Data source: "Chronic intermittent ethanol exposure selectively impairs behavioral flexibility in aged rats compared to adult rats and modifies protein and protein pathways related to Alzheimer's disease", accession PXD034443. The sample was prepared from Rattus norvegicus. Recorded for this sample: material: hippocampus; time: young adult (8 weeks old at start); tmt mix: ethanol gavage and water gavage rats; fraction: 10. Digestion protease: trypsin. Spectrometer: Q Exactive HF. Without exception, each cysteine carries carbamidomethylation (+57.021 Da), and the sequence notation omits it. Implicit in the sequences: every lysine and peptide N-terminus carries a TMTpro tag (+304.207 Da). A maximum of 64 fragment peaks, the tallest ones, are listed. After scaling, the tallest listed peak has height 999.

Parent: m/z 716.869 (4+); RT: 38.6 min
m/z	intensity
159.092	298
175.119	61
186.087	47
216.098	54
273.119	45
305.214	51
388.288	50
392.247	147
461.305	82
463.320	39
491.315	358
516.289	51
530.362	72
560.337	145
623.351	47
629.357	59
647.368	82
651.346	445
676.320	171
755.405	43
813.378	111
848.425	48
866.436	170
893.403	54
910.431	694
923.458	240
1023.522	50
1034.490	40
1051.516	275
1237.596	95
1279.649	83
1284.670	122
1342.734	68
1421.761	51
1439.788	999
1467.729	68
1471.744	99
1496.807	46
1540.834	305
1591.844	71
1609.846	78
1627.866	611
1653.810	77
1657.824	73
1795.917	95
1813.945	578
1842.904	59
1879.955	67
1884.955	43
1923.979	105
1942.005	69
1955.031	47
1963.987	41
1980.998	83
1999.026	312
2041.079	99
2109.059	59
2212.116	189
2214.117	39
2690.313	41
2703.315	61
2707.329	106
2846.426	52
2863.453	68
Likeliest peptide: SVCSQGQWSTPKPHCQVNR
Probability: 0.99
Lower-ranked matches: n/a
PTMs: only the fixed ones | Cleavages seen: 15 of 18 | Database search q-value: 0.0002 | From protein: Gamma-aminobutyric acid type B receptor subunit 1 (Gabbr1, Q9Z0U4) | Protein's organism: Rattus norvegicus | Residues the ladder does not order: S4-Q5, Q16-N18
Peak annotations: 159.092 [imm. W] | 175.119 [y1] | 186.087 [internal-QG] | 216.098 [internal-SQ] | 273.119 [internal-SQG] | 305.214 [whole tag] | 392.247 [b1] | 463.320 [a2] | 491.315 [b2] | 516.289 [y4] | 530.362 [internal-PK] | 623.351 [a3] | 651.346 [b3] | 676.320 [y5] | 813.378 [y6] | 848.425 [b5-H2O] | 866.436 [b5] | 893.403 [y7-NH3] | 910.431 [y7] | 923.458 [b6] | 1023.522 [a7] | 1034.490 [b7-NH3] | 1051.516 [b7] | 1237.596 [b8] | 1279.649 [b17-H2O++] | 1342.734 [y8] | 1439.788 [y9] | 1540.834 [y10] | 1609.846 [y11-H2O] | 1627.866 [y11] | 1813.945 [y12] | 1923.979 [y13-H2O] | 1942.005 [y13] | 1955.031 [b12] | 1980.998 [y14-H2O] | 1999.026 [y14] | 2109.059 [y15-H2O] | 2214.117 [y16]